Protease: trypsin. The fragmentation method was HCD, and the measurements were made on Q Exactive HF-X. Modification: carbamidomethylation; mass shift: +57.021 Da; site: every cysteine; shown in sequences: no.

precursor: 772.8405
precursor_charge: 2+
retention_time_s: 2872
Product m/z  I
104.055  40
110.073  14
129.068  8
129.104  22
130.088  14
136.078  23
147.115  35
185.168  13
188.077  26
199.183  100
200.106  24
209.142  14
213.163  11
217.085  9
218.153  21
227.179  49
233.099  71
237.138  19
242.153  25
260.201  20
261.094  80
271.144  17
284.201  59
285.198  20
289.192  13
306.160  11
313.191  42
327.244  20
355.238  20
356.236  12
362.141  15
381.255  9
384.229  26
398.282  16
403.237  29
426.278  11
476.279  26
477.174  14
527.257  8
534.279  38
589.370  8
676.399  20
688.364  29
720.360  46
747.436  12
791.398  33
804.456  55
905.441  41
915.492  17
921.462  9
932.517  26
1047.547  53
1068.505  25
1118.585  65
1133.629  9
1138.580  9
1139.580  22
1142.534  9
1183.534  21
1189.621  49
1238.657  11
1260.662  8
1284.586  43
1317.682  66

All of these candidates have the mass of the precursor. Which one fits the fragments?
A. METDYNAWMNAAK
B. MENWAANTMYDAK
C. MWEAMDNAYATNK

It's A: METDYNAWMNAAK.

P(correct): 99%
Interpreted peaks:
147.12: y1
218.15: y2
289.19: y3
403.24: y4
534.28: y5
720.36: y6
791.40: y7
905.44: y8
1068.51: y9
1183.53: y10
1284.59: y11
261.09: b2
362.14: b3
477.17: b4
129.10: y1-H2O
130.09: y1-NH3
233.10: a2
104.06: M immonium
136.08: Y immonium
Probably mixed in: ILGAAADQGASLSEIK, charge 2, m/z 772.43; its peaks: b2 227.18, y2 260.20, b3 284.20, b4 355.24, b5 426.28, y4 476.28, y6 676.40, y7 747.44, y8 804.46, y9 932.52, y10 1047.55, y11 1118.59, y12 1189.62, y13 1260.66, y14 1317.68